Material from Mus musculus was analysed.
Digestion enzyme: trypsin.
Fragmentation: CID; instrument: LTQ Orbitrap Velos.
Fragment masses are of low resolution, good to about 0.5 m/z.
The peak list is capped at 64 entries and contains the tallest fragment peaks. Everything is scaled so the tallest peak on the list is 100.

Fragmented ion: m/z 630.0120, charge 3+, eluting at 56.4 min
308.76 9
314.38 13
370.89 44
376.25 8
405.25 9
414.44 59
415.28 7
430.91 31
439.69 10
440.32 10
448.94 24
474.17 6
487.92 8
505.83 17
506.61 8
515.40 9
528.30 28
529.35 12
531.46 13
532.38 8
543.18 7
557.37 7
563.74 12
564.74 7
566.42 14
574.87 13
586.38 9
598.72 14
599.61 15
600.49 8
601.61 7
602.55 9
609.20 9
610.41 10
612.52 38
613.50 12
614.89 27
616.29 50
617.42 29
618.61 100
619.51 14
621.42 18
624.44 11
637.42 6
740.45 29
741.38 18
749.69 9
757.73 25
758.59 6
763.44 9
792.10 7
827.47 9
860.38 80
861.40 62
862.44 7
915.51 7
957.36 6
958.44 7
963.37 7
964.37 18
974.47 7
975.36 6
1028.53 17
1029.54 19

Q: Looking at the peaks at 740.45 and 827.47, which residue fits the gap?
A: The spacing of 87.02 matches serine (S), whose residue mass is 87.03.

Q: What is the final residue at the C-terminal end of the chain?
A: Arginine (R).

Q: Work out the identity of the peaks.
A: y6++ at 308.76, b5++ at 370.89, b6++ at 414.44, y8++ at 430.91, y9++ at 487.92, b8-H2O++ at 505.83, b3 at 528.30, b3 13C at 529.35, y10++ at 531.46, y11++ at 574.87, y6 at 616.29, b5 at 740.45, b5 13C at 741.38, b13++ at 749.69, y7 at 763.44, b6 at 827.47, y8 at 860.38, y9-NH3 at 957.36, y9 at 974.47, b8 at 1028.53

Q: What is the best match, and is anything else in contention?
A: [TMT6plex]-GQLVLSSNPFPGASER
How sure: 99%

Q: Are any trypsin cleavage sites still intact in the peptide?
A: Zero missed sites.